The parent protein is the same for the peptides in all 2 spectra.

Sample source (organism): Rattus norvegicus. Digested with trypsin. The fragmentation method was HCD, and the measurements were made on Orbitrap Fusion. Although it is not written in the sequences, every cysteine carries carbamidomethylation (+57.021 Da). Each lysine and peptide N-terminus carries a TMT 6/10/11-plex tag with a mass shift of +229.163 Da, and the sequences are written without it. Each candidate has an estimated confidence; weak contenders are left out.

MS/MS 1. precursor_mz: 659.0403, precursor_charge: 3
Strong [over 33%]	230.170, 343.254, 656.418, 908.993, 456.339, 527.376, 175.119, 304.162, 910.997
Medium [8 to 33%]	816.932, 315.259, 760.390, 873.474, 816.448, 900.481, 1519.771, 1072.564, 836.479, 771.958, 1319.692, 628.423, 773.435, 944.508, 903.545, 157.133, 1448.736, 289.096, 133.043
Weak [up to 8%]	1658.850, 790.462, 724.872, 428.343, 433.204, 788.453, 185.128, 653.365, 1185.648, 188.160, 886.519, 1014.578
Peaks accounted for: 175.12 [y1]; 304.16 [y2]; 433.20 [y3]; 790.46 [y4]; 903.55 [y5]; 1319.69 [y8]; 1448.74 [y9]; 724.87 [y9^2+]; 1519.77 [y10]; 760.39 [y10^2+]; 816.93 [y11^2+]; 343.25 [b1]; 456.34 [b2]; 527.38 [b3]; 656.42 [b4]; 816.45 [b5]; 944.51 [b6]; 1072.56 [b7]; 1185.65 [b8]; 771.96 [b9^2+]; 836.48 [b10^2+]; 773.44 [y4-17]; 886.52 [y5-17]; 1014.58 [y6-17]; 315.26 [a1]; 428.34 [a2]; 628.42 [a4]; 788.45 [a5]; 653.37 [parent-17^3+]; 157.13 [internal IA-28]; 185.13 [internal IA]; 289.10 [internal CQ]; 133.04 [imm. C(cam)]; 230.17 [cleaved tag]
Call: LIAECQQLKEER [0.99]

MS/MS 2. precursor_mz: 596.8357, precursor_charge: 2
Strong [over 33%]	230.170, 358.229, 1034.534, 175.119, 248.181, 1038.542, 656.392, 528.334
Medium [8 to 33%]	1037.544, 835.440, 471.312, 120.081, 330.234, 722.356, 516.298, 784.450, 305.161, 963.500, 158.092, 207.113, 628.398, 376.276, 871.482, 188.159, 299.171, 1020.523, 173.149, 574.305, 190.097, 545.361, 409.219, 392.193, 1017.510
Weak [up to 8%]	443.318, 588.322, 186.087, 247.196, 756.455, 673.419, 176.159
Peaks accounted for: 175.12 [y1]; 409.22 [y3]; 722.36 [y6]; 835.44 [y7]; 358.23 [b1]; 471.31 [b2]; 528.33 [b3]; 656.39 [b4]; 784.45 [b5]; 871.48 [b6]; 158.09 [y1-17]; 305.16 [y2-17]; 392.19 [y3-17]; 330.23 [a1]; 443.32 [a2]; 628.40 [a4]; 756.46 [a5]; 588.32 [parent-17^2+]; 186.09 [internal GQ]; 299.17 [internal LGQ]; 120.08 [imm. F]; 230.17 [cleaved tag]
Call: QLGQQSFR [0.99]

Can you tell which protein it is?
Serine/threonine-protein kinase SIK3 (Sik3, M0RD40).

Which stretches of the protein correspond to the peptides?
LIAECQQLKEER (329-340), QLGQQSFR (630-637).

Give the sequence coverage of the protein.
The sequence coverage is 20 of 1369 residues, equal to 1%.